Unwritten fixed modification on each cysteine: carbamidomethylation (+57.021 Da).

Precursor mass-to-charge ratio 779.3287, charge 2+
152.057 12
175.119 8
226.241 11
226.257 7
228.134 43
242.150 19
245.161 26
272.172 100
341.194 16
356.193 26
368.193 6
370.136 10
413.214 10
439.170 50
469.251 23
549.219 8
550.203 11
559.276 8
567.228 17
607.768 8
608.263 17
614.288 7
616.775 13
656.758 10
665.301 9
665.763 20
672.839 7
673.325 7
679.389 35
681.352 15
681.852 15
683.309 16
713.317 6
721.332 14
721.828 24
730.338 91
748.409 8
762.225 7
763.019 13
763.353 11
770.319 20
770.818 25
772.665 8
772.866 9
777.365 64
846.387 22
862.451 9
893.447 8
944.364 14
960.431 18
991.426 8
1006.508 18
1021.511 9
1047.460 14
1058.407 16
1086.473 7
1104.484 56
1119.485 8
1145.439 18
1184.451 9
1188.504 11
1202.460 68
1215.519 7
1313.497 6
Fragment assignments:
175.12 y1 +R
272.17 y2 +P
439.17 y3 +S(+79.97)
567.23 y4 +Q
777.37 y6 +PI
944.36 y7 +S(+79.97)
1058.41 y8 +N
1145.44 y9 +S
1202.46 y10 +G
665.76 y11²⁺ +Q
228.13 b3 +GGL
356.19 b4 +Q
413.21 b5 +G
614.29 b7 +SN
991.43 b10 +S(+79.97)PI
1119.49 b11 +Q
341.19 y3-H3PO4
469.25 y4-H3PO4
549.22 y4-H2O
550.20 y4-NH3
679.39 y6-H3PO4
846.39 y7-H3PO4
960.43 y8-H3PO4
1047.46 y9-H3PO4
1104.48 y10-H3PO4
1184.45 y10-H2O
1313.50 y11-NH3
616.78 y11-H3PO4²⁺
656.76 y11-H2O²⁺
683.31 b8-H3PO4
893.45 b10-H3PO4
1021.51 b11-H3PO4
1188.50 b12-H3PO4
730.34 precursor-H3PO4²⁺
770.32 precursor-H2O²⁺
770.82 precursor-NH3²⁺
242.15 internal LQ
Top hit: GGLQGSNS(+79.97)PIQS(+79.97)PR
Certainty: secure, 99%
Mods: phosphorylation on S8 and phosphorylation on S12; Calculated monoisotopic mass: 1556.6386 Da; Cleavages seen: 10 of 13

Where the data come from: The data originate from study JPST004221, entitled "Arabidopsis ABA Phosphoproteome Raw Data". The sample was sourced from Arabidopsis thaliana. The sample: strain: Col-0; genotype: wild type; material: shoot; treatment: abscisic acid (ABA); dose: 50 µM; time: 90 min; extract: phosphopeptide enrichment (HAMMOC). The peptides result from digestion with trypsin. Spectra from Q Exactive, fragmentation method HCD.